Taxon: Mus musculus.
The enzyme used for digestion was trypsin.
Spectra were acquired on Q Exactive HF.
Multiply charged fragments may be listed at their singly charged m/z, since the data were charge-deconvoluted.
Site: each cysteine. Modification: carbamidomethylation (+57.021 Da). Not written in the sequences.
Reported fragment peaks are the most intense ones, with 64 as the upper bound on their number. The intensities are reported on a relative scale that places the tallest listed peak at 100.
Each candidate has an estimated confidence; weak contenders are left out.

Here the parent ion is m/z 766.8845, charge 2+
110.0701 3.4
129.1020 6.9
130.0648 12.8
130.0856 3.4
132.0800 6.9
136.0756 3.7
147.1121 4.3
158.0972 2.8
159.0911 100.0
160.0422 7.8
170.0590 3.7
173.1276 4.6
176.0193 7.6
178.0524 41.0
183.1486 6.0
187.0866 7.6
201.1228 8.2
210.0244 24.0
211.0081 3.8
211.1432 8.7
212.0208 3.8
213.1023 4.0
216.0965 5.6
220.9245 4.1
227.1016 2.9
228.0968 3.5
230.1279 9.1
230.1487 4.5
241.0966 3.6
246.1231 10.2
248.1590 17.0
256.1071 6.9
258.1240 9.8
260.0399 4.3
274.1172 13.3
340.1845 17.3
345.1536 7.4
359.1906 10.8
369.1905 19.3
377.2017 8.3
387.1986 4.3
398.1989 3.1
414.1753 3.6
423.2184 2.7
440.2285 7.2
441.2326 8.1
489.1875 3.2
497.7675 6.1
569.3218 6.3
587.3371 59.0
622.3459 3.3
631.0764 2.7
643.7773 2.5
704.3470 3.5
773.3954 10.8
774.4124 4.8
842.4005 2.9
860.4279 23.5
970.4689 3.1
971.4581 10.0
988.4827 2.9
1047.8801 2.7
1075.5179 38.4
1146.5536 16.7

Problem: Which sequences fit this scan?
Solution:
1) ISWASQSGEPLETK | secure

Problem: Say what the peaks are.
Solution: y1-H2O at 129.1020, y1-NH3 at 130.0856, y1 at 147.1121, imm(W) at 159.0911, a2 at 173.1276, int. PL-CO at 183.1486, b2 at 201.1228, int. PL at 211.1432, int. SQ at 216.0965, int. EP at 227.1016, int. WA-CO at 230.1279, y2-H2O at 230.1487, int. SW-CO at 246.1231, y2 at 248.1590, int. SW-H2O at 256.1071, int. WA at 258.1240, int. SW at 274.1172, int. EPL at 340.1845, int. SWA at 345.1536, y3-H2O at 359.1906, b3-H2O at 369.1905, y3 at 377.2017, b3 at 387.1986, b4-H2O at 440.2285, int. PLET at 441.2326, y5-H2O at 569.3218, y5 at 587.3371, y7 at 773.3954, y8 at 860.4279, y9-H2O at 970.4689, y9-NH3 at 971.4581, y9 at 988.4827, y10 at 1075.5179, y11 at 1146.5536

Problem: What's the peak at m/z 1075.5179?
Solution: m/z 1075.5179: y10, the last 10 residues (SQSGEPLETK), charge 1+.

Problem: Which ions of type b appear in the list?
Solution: b2 and b3.